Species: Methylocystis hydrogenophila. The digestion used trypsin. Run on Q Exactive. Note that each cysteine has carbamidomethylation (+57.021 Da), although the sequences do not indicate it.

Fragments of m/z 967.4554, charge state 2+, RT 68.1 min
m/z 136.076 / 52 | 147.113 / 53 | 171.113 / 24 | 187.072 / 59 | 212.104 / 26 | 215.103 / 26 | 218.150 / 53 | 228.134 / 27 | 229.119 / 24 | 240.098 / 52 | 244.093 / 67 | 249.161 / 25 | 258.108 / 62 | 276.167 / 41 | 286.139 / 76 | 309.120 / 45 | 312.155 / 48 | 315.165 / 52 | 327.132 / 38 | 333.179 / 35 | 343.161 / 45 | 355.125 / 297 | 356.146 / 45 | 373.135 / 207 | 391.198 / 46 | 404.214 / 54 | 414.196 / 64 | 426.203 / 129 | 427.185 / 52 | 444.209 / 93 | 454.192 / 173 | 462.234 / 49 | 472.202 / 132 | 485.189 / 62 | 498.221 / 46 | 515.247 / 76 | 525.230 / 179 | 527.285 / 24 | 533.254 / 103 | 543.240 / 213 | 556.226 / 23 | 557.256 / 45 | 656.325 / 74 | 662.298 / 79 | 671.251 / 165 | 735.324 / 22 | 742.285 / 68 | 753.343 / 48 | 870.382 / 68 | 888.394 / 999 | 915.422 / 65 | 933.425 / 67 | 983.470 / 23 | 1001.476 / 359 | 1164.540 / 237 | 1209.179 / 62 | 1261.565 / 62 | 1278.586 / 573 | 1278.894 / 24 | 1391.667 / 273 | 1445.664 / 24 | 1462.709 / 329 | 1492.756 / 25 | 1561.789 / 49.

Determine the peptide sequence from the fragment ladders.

Since the precursor at m/z 967.4554 has charge 2+, its neutral mass is 1932.896 Da.

y series | from C-terminus | start H2O + H+ (19.018):
y1 147.113: +128.095 = K
y2 218.150: +71.037 = A
y3 333.179: +115.029 = D
y4 404.214: +71.035 = A
y5 533.254: +129.040 = E
y6 662.298: +129.044 = E
y8 888.394: +226.096 = a mass that would fit E + P
y9 1001.476: +113.082 = L/I
y10 1164.540: +163.064 = Y
y11 1278.586: +114.046 = N
y12 1391.667: +113.081 = L/I
y13 1462.709: +71.042 = A
Final y -> MH+: 471.19 = an unresolved gap

b series, N-terminal residue first, counted from a proton (1.007):
b ion 187.072: +186.065 = a mass that would fit W, or A + D, or E + G
b ion 258.108: +71.036 = A
b ion 373.135: +115.027 = D
b ion 472.202: +99.067 = V
b ion 543.240: +71.038 = A
b ion 656.325: +113.085 = L/I
b ion 933.425: +277.100 = a mass that would fit N + Y

Together the steps give {186.065}ADVALNYL{226.096}EEADAK, with each open stretch written as its mass. L = Leu or Ile.

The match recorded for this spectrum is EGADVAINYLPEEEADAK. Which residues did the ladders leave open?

Gap 186.065 -> EG (186.064)
Gap 226.096 -> PE (226.095)
Its calculated mass is 1932.895 Da, and the precursor gives 1932.896.

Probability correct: 99%
Peaks accounted for: y8 888.394 | y11 1278.586 | y9 1001.476 | y13 1462.709 | b4-H2O 355.125 | y12 1391.667 | y10 1164.540 | b6 543.240 | b4 373.135 | b6-H2O 525.230 | b5-H2O 454.192 | PEEEAD internal 671.251 | b5 472.202 | y5 533.254 | a5 444.209 | y6 662.298 | y5-H2O 515.247 | ADV internal 286.139 | b7 656.325 | y8-H2O 870.382 | GAD internal 244.093 | b9 933.425 | b9-H2O 915.422 | y11-NH3 1261.565 | b3 258.108 | PEEE internal 485.189 | b2 187.072 | y4 404.214 | y2 218.150 | y1 147.113 | immonium Y 136.076 | y3-H2O 315.165 | b3-H2O 240.098 | AINY internal 462.234 | b8-NH3 753.343 | INY internal 391.198 | PEE internal 356.146 | GADV internal 343.161 | y3 333.179 | IN internal 228.134 | DV internal 215.103 | VA internal 171.113 | PEEEA internal 556.226 | y9-H2O 983.470